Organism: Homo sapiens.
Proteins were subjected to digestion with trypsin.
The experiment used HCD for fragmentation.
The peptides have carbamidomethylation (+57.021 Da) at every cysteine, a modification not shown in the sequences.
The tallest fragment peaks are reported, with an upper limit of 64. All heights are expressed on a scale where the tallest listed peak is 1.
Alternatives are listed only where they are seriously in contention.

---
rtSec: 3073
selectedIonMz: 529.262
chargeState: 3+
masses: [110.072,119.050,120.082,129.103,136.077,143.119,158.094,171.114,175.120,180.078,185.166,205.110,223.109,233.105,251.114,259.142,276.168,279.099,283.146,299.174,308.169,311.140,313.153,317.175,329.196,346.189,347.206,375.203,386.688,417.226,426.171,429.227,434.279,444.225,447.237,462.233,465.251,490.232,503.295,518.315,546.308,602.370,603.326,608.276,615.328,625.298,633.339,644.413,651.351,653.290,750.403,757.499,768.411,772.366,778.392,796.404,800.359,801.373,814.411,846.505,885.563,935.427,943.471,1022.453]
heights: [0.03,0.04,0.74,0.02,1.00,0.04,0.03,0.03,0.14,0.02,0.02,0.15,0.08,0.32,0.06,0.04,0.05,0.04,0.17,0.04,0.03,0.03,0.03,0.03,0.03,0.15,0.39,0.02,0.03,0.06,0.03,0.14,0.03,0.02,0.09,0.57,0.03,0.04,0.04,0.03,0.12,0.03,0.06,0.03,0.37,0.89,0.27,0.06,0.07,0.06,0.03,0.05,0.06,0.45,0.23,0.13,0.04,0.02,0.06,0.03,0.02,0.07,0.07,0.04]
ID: [+42.0106]-HALTVSYFYDATR, very high
Modified residues: acetylation on the N-terminus
Monoisotopic mass: 1584.7573 Da
Bonds covered: 10 of 12
Taxon: Homo sapiens
Fragment annotation: 110.07 immonium H; 120.08 immonium F; 136.08 immonium Y; 158.09 y(1)-NH3; 175.12 y(1); 180.08 b(1); 223.11 y(4)-NH3^2+; 233.11 b(2)-H2O; 251.11 b(2); 259.14 y(2)-NH3; 276.17 y(2); 279.10 internal YD; 283.15 internal YF-CO; 311.14 internal YF; 313.15 y(5)^2+; 317.18 b(6)-H2O^2+; 329.20 y(3)-H2O; 346.19 b(3)-H2O; 347.21 y(3); 386.69 y(6)^2+; 426.17 internal FYD; 444.23 y(4)-H2O; 447.24 b(4)-H2O; 462.23 y(4); 465.25 b(4); 546.31 b(5)-H2O; 608.28 y(5)-NH3; 625.30 y(5); 633.34 b(6)-H2O; 651.35 b(6); 772.37 y(6); 796.40 b(7)-H2O; 814.41 b(7); 935.43 y(7); 943.47 b(8)-H2O